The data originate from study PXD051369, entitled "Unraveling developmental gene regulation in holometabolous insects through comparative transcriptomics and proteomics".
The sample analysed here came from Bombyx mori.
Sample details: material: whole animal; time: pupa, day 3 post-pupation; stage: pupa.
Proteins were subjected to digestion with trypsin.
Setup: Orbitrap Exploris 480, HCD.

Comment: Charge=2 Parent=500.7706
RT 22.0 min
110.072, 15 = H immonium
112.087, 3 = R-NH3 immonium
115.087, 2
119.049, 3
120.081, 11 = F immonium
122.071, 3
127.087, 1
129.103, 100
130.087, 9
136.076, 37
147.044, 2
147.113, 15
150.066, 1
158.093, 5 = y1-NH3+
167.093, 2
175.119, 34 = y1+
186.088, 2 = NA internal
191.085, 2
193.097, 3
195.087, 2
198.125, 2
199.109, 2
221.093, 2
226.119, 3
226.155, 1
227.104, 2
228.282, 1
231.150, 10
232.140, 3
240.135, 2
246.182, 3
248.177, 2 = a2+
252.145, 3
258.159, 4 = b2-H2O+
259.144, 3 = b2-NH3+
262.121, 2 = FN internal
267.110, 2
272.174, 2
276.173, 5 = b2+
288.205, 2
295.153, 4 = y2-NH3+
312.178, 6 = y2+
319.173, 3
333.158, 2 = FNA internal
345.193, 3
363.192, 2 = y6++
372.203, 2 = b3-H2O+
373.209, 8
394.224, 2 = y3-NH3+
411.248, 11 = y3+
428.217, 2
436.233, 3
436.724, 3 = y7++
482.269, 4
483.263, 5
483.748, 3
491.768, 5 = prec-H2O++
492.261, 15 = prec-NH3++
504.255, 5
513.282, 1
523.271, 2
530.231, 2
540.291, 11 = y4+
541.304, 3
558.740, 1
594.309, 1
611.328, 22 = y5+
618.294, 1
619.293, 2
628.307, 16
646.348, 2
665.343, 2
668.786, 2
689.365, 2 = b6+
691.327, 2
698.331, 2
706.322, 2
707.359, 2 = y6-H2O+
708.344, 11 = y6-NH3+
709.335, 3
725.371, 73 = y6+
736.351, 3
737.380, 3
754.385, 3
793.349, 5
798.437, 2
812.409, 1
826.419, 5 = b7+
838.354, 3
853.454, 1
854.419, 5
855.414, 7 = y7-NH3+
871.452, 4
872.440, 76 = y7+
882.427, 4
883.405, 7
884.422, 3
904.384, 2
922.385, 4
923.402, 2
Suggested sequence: KFNAEVHR, very strong
Mods: none; Intensity explained: 50%; Bond coverage: 7 of 7; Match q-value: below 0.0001; Order taken from the database: none